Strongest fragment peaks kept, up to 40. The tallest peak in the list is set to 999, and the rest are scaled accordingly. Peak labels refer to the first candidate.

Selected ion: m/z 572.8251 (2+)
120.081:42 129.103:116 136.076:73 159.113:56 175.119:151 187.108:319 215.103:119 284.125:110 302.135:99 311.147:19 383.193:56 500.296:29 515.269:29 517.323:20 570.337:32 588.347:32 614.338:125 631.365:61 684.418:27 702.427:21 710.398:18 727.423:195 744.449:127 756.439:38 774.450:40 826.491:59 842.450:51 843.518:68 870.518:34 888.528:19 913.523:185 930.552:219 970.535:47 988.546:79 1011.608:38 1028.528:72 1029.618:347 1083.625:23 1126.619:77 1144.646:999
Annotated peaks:
175.119 y1
187.108 a2
215.103 b2
284.125 b3-H2O
302.135 b3
383.193 b4-H2O
500.296 y4-NH3
517.323 y4
614.338 y5-NH3
631.365 y5
727.423 y6-NH3
744.449 y6
826.491 y7-NH3
843.518 y7
913.523 y8-NH3
930.552 y8
970.535 b9
1011.608 y9-H2O
1029.618 y9
1144.646 prec
Peptide matches:
1. DVSVLNSVRR (0.99)
Modifications: none
Molecular formula: C47H85N17O16
Monoisotopic mass: 1143.6360 Da
Matched intensity: 79%
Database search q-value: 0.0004
Protein match: Cadherin-5 (CDH5, P33151)
Protein positions: 659-668
Organism: Homo sapiens
Measured neutral mass: 1143.636 Da

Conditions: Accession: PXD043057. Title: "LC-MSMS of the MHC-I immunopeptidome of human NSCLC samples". Sample origin: Homo sapiens. The peptides were analyzed without enzymatic digestion. Instrument of acquisition: orbitrap.